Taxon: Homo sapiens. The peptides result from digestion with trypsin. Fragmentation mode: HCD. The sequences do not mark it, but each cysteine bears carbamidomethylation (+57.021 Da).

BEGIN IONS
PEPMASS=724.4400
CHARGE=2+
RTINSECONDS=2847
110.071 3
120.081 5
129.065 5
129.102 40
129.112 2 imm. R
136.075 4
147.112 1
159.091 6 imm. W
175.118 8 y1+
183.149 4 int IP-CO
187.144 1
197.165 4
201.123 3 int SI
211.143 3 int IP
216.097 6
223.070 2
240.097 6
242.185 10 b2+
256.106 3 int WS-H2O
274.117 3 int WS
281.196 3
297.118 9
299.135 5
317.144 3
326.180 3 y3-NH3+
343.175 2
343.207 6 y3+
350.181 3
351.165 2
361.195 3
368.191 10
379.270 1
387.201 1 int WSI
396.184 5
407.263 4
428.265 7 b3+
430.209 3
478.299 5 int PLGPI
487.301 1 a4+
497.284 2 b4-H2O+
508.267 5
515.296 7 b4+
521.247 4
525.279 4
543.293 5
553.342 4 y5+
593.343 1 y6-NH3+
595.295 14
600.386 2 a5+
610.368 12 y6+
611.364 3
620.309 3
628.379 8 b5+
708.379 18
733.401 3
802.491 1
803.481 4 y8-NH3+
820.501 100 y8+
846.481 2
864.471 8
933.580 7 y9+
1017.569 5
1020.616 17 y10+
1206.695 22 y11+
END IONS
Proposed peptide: LKWSIPLGPIPAR
Assignment confidence: 0.98
Other contenders: nothing close
Modifications: none; Molecular formula: C70H114N18O15; Matched intensity: 55%; From protein: Interleukin-13 receptor subunit alpha-2 (IL13RA2, Q14627); Position in protein: 256-268; Protein's organism: Homo sapiens; Residues whose order the peaks leave open: L1-K2, P6-L7, P9-I10, P11-A12